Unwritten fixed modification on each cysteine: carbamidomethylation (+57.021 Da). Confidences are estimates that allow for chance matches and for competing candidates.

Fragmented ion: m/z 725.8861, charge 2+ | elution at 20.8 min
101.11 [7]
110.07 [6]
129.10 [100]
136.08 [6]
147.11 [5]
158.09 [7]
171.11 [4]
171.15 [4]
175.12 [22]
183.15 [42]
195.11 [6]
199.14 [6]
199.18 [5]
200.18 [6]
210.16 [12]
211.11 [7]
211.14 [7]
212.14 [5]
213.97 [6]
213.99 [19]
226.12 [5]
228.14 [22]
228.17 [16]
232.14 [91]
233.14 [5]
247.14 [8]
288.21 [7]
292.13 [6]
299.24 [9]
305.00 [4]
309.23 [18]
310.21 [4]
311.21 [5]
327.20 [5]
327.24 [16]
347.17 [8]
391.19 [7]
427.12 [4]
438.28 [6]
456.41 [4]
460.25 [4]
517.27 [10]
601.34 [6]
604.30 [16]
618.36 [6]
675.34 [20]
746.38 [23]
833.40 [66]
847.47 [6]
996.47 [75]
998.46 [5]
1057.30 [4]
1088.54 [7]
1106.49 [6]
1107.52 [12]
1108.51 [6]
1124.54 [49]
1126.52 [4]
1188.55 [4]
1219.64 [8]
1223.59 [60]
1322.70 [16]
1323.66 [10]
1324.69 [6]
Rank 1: KVVQYSAASGLDGR (0.99)
Modified residues: none
Formula: C62H103N19O21
Calculated mass: 1449.7576 Da
Precursor error: +0.0 ppm
Share of listed intensity explained: 69%
Bond coverage: 13 of 13
Neutral mass: 1449.758 Da
Order taken from the database: none
Identified fragments:
- y1, 175.12
- y2, 232.14
- y3, 347.17
- y4, 460.25
- y5, 517.27
- y6, 604.30
- y7, 675.34
- y8, 746.38
- y9, 833.40
- y10, 996.47
- y11, 1124.54
- y12, 1223.59
- y13, 1322.70
- b2, 228.17
- b3, 327.24
- b5, 618.36
- b8, 847.47
- b12, 1219.64
- y1-NH3, 158.09
- y11-NH3, 1107.52
- b2-H2O, 210.16
- b2-NH3, 211.14
- b3-H2O, 309.23
- b3-NH3, 310.21
- b4-NH3, 438.28
- b5-NH3, 601.34
- a1, 101.11
- a2, 200.18
- a3, 299.24
- int(GL), 171.11
- int(VV-CO), 171.15
- int(VV), 199.14
- int(VQ), 228.14
- int(QY), 292.13
- int(VQY), 391.19
- imm. Y, 136.08

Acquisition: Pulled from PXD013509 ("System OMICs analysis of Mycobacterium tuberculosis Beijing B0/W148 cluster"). Derived from Mycobacterium tuberculosis. Sample conditions: material: cells; medium: Middlebrook 7H9 with OADC; extract: whole-cell lysate, in-gel trypsin digest. The peptides come from proteins digested with trypsin. The experiment used Q Exactive as its mass spectrometer.